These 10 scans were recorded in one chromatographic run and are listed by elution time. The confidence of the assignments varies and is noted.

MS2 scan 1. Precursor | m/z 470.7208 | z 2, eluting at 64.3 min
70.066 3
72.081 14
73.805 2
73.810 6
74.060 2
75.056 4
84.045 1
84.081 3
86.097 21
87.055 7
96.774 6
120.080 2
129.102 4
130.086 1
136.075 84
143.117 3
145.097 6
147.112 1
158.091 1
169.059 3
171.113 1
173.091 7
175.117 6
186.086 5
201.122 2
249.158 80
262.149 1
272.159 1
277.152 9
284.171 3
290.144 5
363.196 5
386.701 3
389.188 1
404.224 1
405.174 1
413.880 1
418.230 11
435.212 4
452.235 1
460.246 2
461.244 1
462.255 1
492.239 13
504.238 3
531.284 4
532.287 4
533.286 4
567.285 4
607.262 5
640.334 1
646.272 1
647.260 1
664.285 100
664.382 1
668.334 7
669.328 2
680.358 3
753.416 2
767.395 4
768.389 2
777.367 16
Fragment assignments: 175.117 is y1 +R, 262.149 is y2 +S, 363.196 is y3 +T, 492.239 is y4 +E, 607.262 is y5 +D, 664.285 is y6 +G, 777.367 is y7 +L, 389.188 is y7²⁺, 277.152 is b2 +YL, 158.091 is y1-NH3, 646.272 is y6-H2O, 647.260 is y6-NH3, 249.158 is a2, 143.117 is int LG-CO, 171.113 is int LG, 74.060 is imm. T, 84.045 is imm. E-H2O, 86.097 is imm. L/I, 136.075 is imm. Y
Assignment: YLGDETSR - 99%

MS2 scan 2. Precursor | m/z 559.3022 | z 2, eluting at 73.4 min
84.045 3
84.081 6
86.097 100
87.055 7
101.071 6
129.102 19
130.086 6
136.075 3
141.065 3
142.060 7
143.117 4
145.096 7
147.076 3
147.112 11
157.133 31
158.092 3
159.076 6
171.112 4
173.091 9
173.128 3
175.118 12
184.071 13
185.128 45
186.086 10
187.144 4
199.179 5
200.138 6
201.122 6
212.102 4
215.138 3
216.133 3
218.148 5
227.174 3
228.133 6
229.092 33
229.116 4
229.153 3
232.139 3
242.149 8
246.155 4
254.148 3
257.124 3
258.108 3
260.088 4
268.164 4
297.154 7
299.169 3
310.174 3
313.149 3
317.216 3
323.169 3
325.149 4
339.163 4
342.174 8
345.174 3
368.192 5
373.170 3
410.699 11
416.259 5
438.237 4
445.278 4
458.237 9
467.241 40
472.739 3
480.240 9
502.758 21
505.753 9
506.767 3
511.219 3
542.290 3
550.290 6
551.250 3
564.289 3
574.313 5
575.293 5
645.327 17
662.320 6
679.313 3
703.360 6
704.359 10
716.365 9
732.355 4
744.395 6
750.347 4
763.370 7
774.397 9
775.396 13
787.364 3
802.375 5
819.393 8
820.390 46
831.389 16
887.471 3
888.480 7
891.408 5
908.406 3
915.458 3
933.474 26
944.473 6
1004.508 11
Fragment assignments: 147.112 is y1 +K, 310.174 is y2 +Y, 438.237 is y4 +GA, 575.293 is y5 +H, 662.320 is y6 +S, 763.370 is y7 +T, 820.390 is y8 +G, 410.699 is y8²⁺, 933.474 is y9 +I, 467.241 is y9²⁺, 1004.508 is y10 +A, 502.758 is y10²⁺, 185.128 is b2 +IA, 129.102 is y1-H2O, 130.086 is y1-NH3, 802.375 is y8-H2O, 915.458 is y9-H2O, 458.237 is y9-H2O²⁺, 157.133 is a2, 550.290 is p-H2O²⁺, 141.065 is int GT-H2O, 143.117 is int IG-CO, 159.076 is int GT, 171.112 is int IG, 242.149 is int AIG, 84.081 is imm. K-NH3, 86.097 is imm. L/I, 136.075 is imm. Y
Assignment: IAIGTSHGAYK - 99%

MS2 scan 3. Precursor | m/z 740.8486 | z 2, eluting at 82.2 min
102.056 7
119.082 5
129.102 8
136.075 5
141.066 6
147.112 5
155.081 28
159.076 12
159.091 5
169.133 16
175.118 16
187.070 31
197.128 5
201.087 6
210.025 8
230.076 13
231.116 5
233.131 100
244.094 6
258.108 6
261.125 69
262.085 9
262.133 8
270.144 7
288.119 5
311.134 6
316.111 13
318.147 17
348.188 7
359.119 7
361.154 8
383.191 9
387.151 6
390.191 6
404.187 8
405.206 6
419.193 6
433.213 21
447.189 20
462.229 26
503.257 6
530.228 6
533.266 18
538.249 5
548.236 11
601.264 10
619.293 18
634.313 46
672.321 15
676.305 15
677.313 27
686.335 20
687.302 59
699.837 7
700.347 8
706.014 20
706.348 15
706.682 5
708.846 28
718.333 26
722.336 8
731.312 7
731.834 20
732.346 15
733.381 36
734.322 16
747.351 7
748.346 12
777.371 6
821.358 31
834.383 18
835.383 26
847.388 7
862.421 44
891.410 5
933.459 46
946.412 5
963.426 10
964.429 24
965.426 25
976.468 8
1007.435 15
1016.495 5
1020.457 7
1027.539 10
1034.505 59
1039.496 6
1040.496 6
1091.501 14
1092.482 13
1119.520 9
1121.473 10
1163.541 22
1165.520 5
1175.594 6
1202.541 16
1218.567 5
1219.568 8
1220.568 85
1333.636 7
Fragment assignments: none
Assignment: unknown

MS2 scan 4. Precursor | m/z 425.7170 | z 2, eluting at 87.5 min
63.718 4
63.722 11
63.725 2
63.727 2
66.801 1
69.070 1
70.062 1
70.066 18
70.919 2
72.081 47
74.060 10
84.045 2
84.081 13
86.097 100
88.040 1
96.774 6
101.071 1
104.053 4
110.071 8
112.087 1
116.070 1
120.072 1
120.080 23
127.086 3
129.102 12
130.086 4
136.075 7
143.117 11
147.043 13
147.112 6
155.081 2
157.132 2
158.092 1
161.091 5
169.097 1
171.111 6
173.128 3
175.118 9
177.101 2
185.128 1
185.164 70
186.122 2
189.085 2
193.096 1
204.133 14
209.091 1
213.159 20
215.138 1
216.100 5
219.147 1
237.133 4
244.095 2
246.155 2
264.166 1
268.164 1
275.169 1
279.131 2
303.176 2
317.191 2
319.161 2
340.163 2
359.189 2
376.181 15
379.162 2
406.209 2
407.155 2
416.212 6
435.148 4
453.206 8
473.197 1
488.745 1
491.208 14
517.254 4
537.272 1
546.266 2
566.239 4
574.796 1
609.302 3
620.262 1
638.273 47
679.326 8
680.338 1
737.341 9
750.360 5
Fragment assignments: 147.112 is y1 +K, 204.133 is y2 +G, 275.169 is y3 +A, 406.209 is y4 +M, 566.239 is y5 +C[Carbamidomethyl], 679.326 is y6 +L, 340.163 is y6²⁺, 750.360 is y7 +A, 171.111 is b2 +VA, 129.102 is y1-H2O, 130.086 is y1-NH3, 186.122 is y2-H2O, 143.117 is a2, 416.212 is p-H2O²⁺, 72.081 is imm. V, 84.081 is imm. K-NH3, 86.097 is imm. L/I, 104.053 is imm. M
Assignment: VALC[Carbamidomethyl]MAGK via the M+1 peak - 90%

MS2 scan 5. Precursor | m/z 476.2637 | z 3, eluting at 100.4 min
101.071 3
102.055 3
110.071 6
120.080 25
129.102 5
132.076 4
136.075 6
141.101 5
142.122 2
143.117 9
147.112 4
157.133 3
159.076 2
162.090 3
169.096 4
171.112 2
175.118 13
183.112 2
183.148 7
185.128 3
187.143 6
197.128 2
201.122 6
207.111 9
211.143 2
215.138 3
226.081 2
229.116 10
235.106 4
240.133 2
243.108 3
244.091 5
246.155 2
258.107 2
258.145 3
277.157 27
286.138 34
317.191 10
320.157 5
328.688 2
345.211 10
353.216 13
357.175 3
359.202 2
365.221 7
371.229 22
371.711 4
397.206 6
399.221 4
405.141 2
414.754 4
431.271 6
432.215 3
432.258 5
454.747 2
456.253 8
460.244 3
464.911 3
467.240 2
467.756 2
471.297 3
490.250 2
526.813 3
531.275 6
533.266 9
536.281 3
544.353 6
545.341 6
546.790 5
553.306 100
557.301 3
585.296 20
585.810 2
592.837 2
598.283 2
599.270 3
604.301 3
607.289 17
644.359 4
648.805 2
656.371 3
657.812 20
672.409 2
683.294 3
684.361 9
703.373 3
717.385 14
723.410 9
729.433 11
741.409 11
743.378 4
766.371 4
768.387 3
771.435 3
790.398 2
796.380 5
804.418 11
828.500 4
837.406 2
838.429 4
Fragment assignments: 175.118 is y1 +R, 431.271 is y3 +AK[Carbamidomethyl], 544.353 is y4 +I, 672.409 is y5 +Q, 729.433 is y6 +G, 365.221 is y6²⁺, 828.500 is y7 +V, 414.754 is y7²⁺, 471.297 is y8²⁺ +L, 592.837 is y10²⁺ +DQ, 243.108 is b2 +NQ, 599.270 is b5 +DQL, 526.813 is y9-NH3²⁺, 226.081 is b2-NH3, 101.071 is imm. Q
Assignment: NQDQLVGQIAK[Carbamidomethyl]R - 40%

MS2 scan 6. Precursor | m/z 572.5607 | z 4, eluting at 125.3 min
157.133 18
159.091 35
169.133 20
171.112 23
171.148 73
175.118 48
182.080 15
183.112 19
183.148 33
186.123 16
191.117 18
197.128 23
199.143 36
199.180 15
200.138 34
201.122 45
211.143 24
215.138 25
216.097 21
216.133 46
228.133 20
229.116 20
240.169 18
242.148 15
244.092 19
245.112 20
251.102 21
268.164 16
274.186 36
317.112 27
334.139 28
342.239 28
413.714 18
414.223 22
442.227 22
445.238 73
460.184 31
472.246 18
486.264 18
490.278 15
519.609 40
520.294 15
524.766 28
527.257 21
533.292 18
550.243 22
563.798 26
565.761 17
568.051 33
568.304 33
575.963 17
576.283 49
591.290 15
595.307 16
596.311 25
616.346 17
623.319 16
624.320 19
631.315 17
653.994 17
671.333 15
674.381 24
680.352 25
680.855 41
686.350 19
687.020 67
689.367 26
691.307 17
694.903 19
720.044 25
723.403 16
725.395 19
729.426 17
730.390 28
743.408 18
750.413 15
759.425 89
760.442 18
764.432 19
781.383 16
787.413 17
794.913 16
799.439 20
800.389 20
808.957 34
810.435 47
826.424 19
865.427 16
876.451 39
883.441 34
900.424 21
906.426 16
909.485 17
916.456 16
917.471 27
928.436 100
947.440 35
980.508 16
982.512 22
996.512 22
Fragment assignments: 445.238 is y5, 576.283 is y6 +M, 689.367 is y7 +L, 826.424 is y8 +H, 413.714 is y8²⁺, 883.441 is y9 +G, 442.227 is y9²⁺, 982.512 is y10 +V, 680.855 is y14²⁺, 730.390 is y15²⁺ +V, 794.913 is y16²⁺ +E, 575.963 is y17³⁺ +H, 980.508 is y19²⁺ +AY, 653.994 is y19³⁺, 687.020 is y20³⁺ +V, 720.044 is y21³⁺ +V, 414.223 is b7²⁺, 596.311 is b11²⁺, 799.439 is b15²⁺, 533.292 is b15³⁺, 216.133 is y2-H2O, 865.427 is y9-H2O, 211.143 is b2-NH3, 909.485 is b8-NH3, 568.051 is p-NH3⁴⁺, 568.304 is p-NH3⁴⁺ 13C
Assignment: KVVAYHEVGHAIVGHLMPGGSK via the M+1 peak - 99%

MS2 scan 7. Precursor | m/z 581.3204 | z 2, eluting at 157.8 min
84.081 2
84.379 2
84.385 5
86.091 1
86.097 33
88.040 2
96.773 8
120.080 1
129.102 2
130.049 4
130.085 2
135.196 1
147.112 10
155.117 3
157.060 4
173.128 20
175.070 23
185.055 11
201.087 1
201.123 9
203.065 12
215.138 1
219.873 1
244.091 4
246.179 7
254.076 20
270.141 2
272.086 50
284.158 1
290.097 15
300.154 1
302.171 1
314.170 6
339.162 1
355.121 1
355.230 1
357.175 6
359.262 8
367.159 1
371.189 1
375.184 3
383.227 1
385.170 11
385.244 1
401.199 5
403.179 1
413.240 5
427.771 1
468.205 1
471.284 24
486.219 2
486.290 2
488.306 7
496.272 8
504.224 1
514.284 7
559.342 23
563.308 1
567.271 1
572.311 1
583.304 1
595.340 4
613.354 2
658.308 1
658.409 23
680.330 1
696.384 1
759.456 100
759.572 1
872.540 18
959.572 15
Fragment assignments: none
Assignment: unknown

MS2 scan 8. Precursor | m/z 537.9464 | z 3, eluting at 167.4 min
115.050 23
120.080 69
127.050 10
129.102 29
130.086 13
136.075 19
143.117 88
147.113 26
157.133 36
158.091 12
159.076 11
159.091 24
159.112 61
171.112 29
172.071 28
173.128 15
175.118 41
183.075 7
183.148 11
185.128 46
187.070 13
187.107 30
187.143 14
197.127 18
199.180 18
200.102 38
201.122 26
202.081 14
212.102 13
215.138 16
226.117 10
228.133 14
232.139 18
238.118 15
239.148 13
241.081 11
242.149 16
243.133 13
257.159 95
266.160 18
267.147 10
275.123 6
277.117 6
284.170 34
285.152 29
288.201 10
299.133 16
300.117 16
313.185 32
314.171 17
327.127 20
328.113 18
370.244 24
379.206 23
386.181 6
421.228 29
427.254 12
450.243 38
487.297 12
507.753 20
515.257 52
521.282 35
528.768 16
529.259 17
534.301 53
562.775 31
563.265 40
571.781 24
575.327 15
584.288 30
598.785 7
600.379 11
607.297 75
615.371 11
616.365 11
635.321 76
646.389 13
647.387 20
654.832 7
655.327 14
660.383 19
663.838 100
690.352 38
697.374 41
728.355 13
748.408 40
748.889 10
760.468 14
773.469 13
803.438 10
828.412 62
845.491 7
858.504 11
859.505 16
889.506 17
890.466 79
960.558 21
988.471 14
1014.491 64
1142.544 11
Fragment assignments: 147.113 is y1 +K, 284.170 is y2 +H, 421.228 is y3 +H, 584.288 is y4 +Y, 697.374 is y5 +L, 828.412 is y6 +M, 1014.491 is y7 +W, 507.753 is y7²⁺, 1142.544 is y8 +Q, 571.781 is y8²⁺, 607.297 is y9²⁺ +A, 663.838 is y10²⁺ +L, 748.889 is y12²⁺ +GI, 115.050 is b2 +GG, 172.071 is b3 +G, 285.152 is b4 +I, 129.102 is y1-H2O, 130.086 is y1-NH3, 266.160 is y2-H2O, 563.265 is y8-NH3²⁺, 598.785 is y9-NH3²⁺, 267.147 is b4-H2O, 655.327 is b12-H2O²⁺, 257.159 is a4, 228.133 is int GGI, 313.185 is int LAQ, 386.181 is int AQW, 136.075 is imm. Y, 159.091 is imm. W
Assignment: GGGILAQWMLYHHK via the M+1 peak - 85%; or GGGIIAQWMLYHHK via the M+1 peak - 15%
Leucine and isoleucine cannot be told apart here.

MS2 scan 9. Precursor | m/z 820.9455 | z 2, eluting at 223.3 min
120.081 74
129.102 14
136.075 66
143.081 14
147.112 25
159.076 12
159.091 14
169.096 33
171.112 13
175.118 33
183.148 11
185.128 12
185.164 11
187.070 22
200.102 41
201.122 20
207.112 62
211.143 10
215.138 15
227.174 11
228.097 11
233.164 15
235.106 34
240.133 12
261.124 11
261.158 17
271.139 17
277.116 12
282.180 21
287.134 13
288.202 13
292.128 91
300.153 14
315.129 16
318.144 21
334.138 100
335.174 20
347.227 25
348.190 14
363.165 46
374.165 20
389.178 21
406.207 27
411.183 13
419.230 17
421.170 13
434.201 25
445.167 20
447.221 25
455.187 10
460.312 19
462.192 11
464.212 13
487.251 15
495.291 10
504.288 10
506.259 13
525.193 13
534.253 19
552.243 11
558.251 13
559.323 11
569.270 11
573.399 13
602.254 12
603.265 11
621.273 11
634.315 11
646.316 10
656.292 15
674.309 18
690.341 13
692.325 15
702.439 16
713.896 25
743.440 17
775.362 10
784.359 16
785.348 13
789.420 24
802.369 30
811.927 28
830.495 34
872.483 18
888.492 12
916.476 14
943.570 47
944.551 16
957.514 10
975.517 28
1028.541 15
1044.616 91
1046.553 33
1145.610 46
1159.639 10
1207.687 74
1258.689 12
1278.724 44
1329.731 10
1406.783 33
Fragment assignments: 147.112 is y1 +K, 347.227 is y3 +TV, 460.312 is y4 +L, 573.399 is y5 +L, 702.439 is y6 +E, 830.495 is y7 +Q, 943.570 is y8 +L, 1044.616 is y9 +T, 1207.687 is y10 +Y, 1278.724 is y11 +A, 1406.783 is y13 +GA, 235.106 is b2 +AY, 292.128 is b3 +G, 363.165 is b4 +A, 434.201 is b5 +A, 129.102 is y1-H2O, 207.112 is a2, 406.207 is a5, 200.102 is int GAA, 506.259 is int YTLQ, 136.075 is imm. Y
Assignment: AYGAAYTLQELLTVK - 99%

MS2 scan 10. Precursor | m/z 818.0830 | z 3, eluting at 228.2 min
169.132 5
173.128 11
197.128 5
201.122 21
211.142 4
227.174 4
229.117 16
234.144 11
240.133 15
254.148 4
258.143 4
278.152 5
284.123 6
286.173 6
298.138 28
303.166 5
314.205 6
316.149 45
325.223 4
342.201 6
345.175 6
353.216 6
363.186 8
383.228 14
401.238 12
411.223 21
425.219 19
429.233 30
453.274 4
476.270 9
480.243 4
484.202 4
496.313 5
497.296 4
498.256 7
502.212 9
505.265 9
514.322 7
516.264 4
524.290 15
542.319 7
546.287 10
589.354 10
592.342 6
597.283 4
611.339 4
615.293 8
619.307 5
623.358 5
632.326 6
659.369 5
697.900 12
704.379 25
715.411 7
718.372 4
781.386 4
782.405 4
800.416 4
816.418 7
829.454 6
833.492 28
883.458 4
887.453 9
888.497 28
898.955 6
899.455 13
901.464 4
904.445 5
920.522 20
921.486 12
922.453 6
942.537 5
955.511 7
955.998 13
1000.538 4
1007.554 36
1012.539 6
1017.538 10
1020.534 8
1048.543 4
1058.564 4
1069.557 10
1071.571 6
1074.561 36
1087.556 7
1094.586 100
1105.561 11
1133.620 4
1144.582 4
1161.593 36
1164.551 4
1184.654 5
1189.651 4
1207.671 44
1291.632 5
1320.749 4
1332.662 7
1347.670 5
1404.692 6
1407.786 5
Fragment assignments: none
Assignment: not identified

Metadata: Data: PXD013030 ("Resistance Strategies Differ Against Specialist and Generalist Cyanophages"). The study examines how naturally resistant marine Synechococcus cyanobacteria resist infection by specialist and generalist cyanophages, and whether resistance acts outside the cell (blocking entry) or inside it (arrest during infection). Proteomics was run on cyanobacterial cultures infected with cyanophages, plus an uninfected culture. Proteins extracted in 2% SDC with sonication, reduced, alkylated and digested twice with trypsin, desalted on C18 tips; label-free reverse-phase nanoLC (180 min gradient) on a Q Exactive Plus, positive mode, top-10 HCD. Sample conditions: organism: Synechococcus; treatment: cyanophage infection. Digestion enzyme: trypsin. Ion dissociation was performed by HCD.